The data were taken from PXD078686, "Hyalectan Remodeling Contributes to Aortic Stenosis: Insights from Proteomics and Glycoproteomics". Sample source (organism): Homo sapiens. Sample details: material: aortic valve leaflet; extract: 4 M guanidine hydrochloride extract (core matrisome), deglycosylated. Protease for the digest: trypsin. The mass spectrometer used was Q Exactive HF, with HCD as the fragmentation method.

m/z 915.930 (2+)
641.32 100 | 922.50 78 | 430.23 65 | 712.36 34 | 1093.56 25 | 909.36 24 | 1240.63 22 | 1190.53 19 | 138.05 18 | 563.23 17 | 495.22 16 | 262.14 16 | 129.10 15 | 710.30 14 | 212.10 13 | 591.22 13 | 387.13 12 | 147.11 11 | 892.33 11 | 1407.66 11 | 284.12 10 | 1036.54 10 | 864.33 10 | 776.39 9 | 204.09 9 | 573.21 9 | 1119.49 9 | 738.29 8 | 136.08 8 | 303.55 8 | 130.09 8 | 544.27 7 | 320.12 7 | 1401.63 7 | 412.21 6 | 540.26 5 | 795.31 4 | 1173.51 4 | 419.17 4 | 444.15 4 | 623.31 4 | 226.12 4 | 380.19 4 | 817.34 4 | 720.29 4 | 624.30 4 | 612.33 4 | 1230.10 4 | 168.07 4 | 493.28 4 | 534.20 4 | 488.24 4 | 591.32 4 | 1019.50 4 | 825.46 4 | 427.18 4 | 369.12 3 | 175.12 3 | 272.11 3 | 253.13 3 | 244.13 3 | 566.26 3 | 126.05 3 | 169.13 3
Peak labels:
| m/z | ion |
|---|---|
| 147.11 | y1+ +K |
| 262.14 | y2+ +D |
| 430.23 | y4+ +PA |
| 544.27 | y5+ +N |
| 641.32 | y6+ +P |
| 712.36 | y7+ +A |
| 825.46 | y8+ +L |
| 922.50 | y9+ +P |
| 1036.54 | y10+ +N |
| 1093.56 | y11+ +G |
| 1240.63 | y12+ +F |
| 272.11 | b2+ +C[Pyro-carbamidomethyl]K |
| 387.13 | b3+ +D |
| 444.15 | b4+ +G |
| 591.22 | b5+ +F |
| 738.29 | b6+ +F |
| 795.31 | b7+ +G |
| 909.36 | b8+ +N |
| 1119.49 | b10+ +PL |
| 1190.53 | b11+ +A |
| 1401.63 | b13+ +PN |
| 129.10 | y1-H2O+ |
| 130.09 | y1-NH3+ |
| 244.13 | y2-H2O+ |
| 412.21 | y4-H2O+ |
| 623.31 | y6-H2O+ |
| 624.30 | y6-NH3+ |
| 369.12 | b3-H2O+ |
| 573.21 | b5-H2O+ |
| 720.29 | b6-H2O+ |
| 892.33 | b8-NH3+ |
| 1173.51 | b11-NH3+ |
| 563.23 | a5+ |
| 710.30 | a6+ |
| 212.10 | NP internal |
| 284.12 | PAD internal |
| 320.12 | DGF internal |
| 380.19 | APNP internal |
| 493.28 | PLAPN internal |
| 495.22 | PNPAD internal |
Leading candidate: C[Pyro-carbamidomethyl]KDGFFGNPLAPNPADK [favoured]